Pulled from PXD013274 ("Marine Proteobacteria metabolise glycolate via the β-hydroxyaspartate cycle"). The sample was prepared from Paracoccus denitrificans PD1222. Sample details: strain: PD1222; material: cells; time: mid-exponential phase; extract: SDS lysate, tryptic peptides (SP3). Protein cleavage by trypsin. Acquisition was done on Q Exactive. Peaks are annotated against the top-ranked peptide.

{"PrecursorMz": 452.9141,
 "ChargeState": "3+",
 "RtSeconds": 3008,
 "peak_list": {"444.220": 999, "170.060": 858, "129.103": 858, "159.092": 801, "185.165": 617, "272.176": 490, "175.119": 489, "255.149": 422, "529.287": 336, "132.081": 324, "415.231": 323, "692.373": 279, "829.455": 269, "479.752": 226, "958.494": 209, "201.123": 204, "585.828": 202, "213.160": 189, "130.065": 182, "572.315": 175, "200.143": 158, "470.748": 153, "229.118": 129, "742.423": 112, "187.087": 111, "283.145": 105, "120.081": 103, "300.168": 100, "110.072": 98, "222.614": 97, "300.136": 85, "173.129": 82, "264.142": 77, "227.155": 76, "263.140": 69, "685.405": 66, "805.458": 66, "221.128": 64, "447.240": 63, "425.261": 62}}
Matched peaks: y1 = 175.12 | y4 = 444.22 | y4^2 = 222.61 | y5 = 572.32 | y6 = 685.41 | y7 = 742.42 | y8 = 829.46 | y8^2 = 415.23 | y9 = 958.49 | y9^2 = 479.75 | y10^2 = 529.29 | y11^2 = 585.83 | b2 = 300.17 | y9-H2O^2 = 470.75 | a2 = 272.18 | p-NH3^3 = 447.24 | internal-LV-CO = 185.17 | internal-VE-CO = 201.12 | internal-LV = 213.16 | internal-VE = 229.12 | Imm-W = 159.09
Best hit: WLVESGLKPGDR, 0.99
Formula: C61H97N17O18; Calculated monoisotopic mass: 1355.7197 Da; Precursor error: +0.5 ppm; Backbone bonds with an ion: 9 of 11; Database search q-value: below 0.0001; Source protein: Efflux transporter, RND family, MFP subunit (Pden_2941, A1B681); Organism: Paracoccus denitrificans; Observed mass: 1355.720 Da